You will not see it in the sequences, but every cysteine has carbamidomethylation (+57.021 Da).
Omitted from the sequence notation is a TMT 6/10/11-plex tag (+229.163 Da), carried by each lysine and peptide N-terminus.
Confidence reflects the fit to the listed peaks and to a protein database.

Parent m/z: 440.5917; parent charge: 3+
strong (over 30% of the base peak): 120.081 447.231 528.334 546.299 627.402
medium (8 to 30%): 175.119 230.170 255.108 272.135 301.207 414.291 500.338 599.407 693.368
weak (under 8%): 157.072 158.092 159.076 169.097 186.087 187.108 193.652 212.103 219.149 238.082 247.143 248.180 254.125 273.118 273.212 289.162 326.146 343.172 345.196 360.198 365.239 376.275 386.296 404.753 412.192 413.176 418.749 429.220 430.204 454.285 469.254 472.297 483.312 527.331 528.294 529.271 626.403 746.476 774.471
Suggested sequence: AINVFVSANR, high
Chemical formula: C56[13C]4H99N16[15N]O16
Explained intensity: 90%
Backbone bonds with an ion: 9 of 9
Source protein: Programmed cell death protein 10 (PDCD10, Q9BUL8)
Residues: 187-196
Neutral mass: 1318.753 Da
Annotation: y1 175.119, y2 289.162, y3 360.198, y4 447.231, y5 546.299, y6 693.368, b1 301.207, b2 414.291, b3 528.334, b4 627.402, b5 774.471, y1-NH3 158.092, y2-NH3 272.135, y3-NH3 343.172, y4-H2O 429.220, y4-NH3 430.204, y5-H2O 528.294, y5-NH3 529.271, a1 273.212, a2 386.296, a3 500.338, a4 599.407, a5 746.476, SA internal 159.076, VS-H2O internal 169.097, AN internal 186.087, VS internal 187.108, VF-CO internal 219.149, VF internal 247.143, SAN-H2O internal 255.108, SAN internal 273.118, immonium F 120.081, cleaved tag 230.170

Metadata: Sampled organism(s): Homo sapiens. The sample: material: lung tissue; clinical group: never-smoker lung adenocarcinoma without EGFR or ALK alteration; extract: tryptic peptides, high-pH reversed-phase fraction, global proteome; fraction: 20. The digesting enzyme was trypsin. Which instrument and fragmentation? Q Exactive and HCD.